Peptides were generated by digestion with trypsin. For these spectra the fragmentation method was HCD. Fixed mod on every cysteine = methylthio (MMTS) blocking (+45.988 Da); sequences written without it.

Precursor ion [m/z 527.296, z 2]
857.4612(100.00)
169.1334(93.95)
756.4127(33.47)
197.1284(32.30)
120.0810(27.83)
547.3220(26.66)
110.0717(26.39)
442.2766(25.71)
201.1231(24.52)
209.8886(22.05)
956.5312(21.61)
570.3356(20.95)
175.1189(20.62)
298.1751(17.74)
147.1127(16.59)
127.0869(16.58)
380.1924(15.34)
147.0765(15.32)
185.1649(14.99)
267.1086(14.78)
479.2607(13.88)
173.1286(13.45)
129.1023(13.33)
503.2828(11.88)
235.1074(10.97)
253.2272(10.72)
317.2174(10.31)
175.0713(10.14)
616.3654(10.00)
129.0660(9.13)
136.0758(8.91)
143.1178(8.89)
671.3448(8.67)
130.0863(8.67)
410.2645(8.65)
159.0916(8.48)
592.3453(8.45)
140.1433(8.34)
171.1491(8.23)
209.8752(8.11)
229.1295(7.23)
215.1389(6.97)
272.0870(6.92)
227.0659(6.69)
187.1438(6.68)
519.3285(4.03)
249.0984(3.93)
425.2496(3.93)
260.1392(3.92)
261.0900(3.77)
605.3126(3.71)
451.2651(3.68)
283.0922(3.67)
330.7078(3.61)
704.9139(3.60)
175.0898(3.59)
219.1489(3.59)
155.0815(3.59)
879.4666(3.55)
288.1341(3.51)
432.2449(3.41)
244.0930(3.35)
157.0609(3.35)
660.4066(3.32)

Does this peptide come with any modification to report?
No.

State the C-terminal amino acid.
R (arginine).

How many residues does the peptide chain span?
It has 9 residues.

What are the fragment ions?
175.1189 y1+ +R, 442.2766 y4+ +GPL, 570.3356 y5+ +Q, 756.4127 y6+ +W, 857.4612 y7+ +T, 956.5312 y8+ +V, 197.1284 b2+ +PV, 298.1751 b3+ +T, 879.4666 b8+, 425.2496 y4-NH3+, 169.1334 a2+, 127.0869 internal GP-CO, 155.0815 internal GP, 173.1286 internal VT-CO, 201.1231 internal VT, 260.1392 internal TW-CO, 288.1341 internal TW, 159.0916 imm W

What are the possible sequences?
PVTWQGPLR (confidence 99%)

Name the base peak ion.
m/z 857.4612 is due to y7+, that is, the last 7 residues (TWQGPLR), charge 1+.